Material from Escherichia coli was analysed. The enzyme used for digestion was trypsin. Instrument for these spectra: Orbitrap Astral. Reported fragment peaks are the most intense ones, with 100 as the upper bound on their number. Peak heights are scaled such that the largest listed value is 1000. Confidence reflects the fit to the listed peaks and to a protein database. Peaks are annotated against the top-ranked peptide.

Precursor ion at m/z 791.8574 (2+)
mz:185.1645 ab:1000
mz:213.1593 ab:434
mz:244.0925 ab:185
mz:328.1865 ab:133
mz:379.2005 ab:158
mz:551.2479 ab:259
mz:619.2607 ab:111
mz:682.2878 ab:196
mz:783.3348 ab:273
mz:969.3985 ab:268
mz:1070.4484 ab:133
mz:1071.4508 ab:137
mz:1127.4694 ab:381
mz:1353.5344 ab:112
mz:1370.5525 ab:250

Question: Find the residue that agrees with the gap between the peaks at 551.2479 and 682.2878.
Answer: The gap equals 131.0399 and corresponds to methionine (M), which has a residue mass of 131.0405.

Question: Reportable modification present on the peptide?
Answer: None.

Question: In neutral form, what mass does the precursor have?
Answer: Applying (m/z − 1.00728) × 2 yields 1581.700 Da.

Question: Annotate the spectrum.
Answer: 379.2005 is y3 +MTK, 551.2479 is y5 +GD, 682.2878 is y6 +M, 783.3348 is y7 +T, 969.3985 is y9 +GE, 1070.4484 is y10 +T, 1127.4694 is y11 +G, 1370.5525 is y13 +DQ, 213.1593 is b2 +VI, 328.1865 is b3 +D, 619.2607 is y12-H2O^2, 1353.5344 is y13-NH3, 185.1645 is a2, 244.0925 is internal DQ, 1071.4508 is y10+i

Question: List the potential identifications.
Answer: {"VIDQGTGETMGDMTK": 0.99}

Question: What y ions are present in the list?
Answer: y3, y5, y6, y7, y9, y10, y11 and y13.

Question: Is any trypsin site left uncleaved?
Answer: None were missed.